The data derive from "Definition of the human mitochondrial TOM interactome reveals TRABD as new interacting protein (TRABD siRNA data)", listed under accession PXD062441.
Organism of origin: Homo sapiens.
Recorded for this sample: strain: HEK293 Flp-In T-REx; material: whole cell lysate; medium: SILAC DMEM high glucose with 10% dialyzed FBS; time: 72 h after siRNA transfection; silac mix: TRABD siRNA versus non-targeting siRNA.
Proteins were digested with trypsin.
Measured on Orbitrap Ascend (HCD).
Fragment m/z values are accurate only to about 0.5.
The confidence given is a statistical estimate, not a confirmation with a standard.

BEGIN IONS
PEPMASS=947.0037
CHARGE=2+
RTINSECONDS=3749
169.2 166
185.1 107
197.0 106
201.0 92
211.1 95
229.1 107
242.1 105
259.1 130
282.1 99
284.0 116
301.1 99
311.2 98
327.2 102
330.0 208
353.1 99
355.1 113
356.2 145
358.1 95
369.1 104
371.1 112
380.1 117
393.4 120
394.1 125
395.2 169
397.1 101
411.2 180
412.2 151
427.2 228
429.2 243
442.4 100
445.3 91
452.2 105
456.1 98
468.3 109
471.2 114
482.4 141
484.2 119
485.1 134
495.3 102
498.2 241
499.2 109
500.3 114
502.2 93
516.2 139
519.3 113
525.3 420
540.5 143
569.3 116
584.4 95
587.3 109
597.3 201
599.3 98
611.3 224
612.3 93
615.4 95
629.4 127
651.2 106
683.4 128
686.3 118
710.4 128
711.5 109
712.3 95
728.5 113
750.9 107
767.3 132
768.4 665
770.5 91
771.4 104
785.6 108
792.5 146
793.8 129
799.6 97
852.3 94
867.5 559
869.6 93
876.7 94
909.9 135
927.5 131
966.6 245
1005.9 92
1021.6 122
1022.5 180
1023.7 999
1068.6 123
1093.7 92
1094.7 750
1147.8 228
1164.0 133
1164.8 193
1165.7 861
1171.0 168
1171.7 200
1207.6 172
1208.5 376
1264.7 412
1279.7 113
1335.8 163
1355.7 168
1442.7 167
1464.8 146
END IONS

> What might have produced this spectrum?
1. LSVEEAVAAGVVGGEIQEK[+8.0142] [firm, 99%]

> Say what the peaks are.
201.0 b2; 395.2 y3-NH3; 411.2 b4-H2O; 412.2 y3; 429.2 b4; 525.3 y4; 611.3 b6-H2O; 612.3 b6-H2O isotope; 629.4 b6; 710.4 b7-H2O; 728.5 b7; 768.4 y7; 771.4 a8; 799.6 b8; 867.5 y8; 927.5 b10; 966.6 y9; 1023.7 y10; 1094.7 y11; 1165.7 y12; 1264.7 y13; 1335.8 y14; 1464.8 y15

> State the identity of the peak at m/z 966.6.
m/z 966.6 is y9: the last 9 residues (VVGGEIQEK), charge 1+.

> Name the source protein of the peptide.
Epiplakin (EPPK1, P58107), residues 2281 to 2299.

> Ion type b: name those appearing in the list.
b2, b4, b6, b7, b8 and b10.